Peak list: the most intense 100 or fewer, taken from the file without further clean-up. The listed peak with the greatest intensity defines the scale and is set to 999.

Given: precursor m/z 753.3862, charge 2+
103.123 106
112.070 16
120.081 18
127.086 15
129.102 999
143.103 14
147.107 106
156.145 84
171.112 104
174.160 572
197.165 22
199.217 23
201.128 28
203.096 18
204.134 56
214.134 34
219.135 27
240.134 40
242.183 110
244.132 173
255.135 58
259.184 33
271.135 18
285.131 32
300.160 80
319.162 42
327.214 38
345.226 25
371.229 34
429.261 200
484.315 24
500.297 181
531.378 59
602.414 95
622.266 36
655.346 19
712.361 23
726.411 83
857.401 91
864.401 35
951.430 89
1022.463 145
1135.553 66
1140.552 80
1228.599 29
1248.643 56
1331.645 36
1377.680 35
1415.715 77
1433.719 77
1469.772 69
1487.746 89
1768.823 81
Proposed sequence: KELIASIESTDN(deam)GK
Certainty: good
Formula: C63H108N16O26; Monoisotopic mass: 1504.7621 Da; Intensity explained: 35%; Bond coverage: 9 of 13; Observed mass: 1504.758 Da; Residues the ladder does not order: I7-E8, S9-D11, G13-K14
Fragment ions:
- 129.102: y1-18
- 204.134: y2
- 240.134: b2-18
- 319.162: y3
- 371.229: b3
- 484.315: b4
- 622.266: y6
- 864.401: y8
- 951.430: y9
- 1022.463: y10
- 1135.553: y11
- 1248.643: y12
- 1377.680: y13

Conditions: Proteolysis: trypsin.